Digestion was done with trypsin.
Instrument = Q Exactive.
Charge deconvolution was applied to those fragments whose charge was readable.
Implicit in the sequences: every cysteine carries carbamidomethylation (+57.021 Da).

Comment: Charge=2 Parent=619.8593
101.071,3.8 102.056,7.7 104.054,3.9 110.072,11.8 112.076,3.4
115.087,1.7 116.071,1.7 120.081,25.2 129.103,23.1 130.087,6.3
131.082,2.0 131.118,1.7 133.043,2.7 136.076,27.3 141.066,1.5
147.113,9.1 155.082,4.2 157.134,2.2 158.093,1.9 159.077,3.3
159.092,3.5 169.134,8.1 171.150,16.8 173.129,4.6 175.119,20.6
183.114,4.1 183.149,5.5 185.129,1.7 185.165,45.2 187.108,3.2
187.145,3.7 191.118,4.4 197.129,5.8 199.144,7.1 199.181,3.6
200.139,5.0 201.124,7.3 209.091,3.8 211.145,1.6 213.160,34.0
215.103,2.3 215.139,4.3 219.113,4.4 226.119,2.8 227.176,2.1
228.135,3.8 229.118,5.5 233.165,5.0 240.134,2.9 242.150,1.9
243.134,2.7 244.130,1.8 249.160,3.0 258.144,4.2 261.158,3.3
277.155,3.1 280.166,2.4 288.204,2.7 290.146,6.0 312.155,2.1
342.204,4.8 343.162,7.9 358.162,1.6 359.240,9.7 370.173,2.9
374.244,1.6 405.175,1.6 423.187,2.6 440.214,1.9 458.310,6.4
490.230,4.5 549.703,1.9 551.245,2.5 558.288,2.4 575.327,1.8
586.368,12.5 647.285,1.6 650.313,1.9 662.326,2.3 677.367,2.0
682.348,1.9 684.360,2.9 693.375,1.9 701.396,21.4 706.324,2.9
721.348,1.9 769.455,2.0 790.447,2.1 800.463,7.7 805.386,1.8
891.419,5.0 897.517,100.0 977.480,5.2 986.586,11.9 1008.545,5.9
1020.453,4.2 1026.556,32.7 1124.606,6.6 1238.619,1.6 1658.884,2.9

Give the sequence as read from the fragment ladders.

Precursor m/z 619.8593, charge 2+, neutral mass 1237.704 Da.

y fragments, read from the C-terminus, starting with one water and one proton (19.018):
y1 175.119: +156.101 = R
y2 288.204: +113.085 = L/I
y3 359.240: +71.036 = A
y4 458.310: +99.070 = V
y5 586.368: +128.058 = Q
y6 701.396: +115.028 = D
y7 800.463: +99.067 = V
y8 897.517: +97.054 = P
y9 1026.556: +129.039 = E
Interval from the last y ion to the full peptide (MH+): 212.16 = a gap, perhaps L/I + V

b series, read from the N-terminus, beginning at a proton (1.007):
b2 213.160: +212.153 = a gap, perhaps L/I + V
b3 342.204: +129.044 = E

Combined: <gap 212.153>EPVDQVALR. These steps give only the mass of each gap. Leu and Ile weigh the same, so both are written L.

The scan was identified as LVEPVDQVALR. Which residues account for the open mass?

Gap 212.153 -> LV (212.152)
Whole peptide: calculated 1237.703 Da, measured 1237.704.

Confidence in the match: 99%
Identified fragments:
y(8) 897.517
a(2) 185.165
b(2) 213.160
y(9) 1026.556
y(6) 701.396
y(1) 175.119
y(5) 586.368
y(3) 359.240
int PV-CO 169.134
int VDQ 343.162
Imm-E 102.056
y(7) 800.463
int VE-CO 201.124
y(4) 458.310
y(9)-H2O 1008.545
int PV 197.129
int VE 229.118
int QV-CO 200.139
b(3) 342.204
Imm-Q 101.071
int QV 228.135
int VD-CO 187.108
y(2) 288.204
int VD 215.103
int AL-CO 157.134
int PVD 312.155
y(1)-NH3 158.093
int PVDQ 440.214
int AL 185.129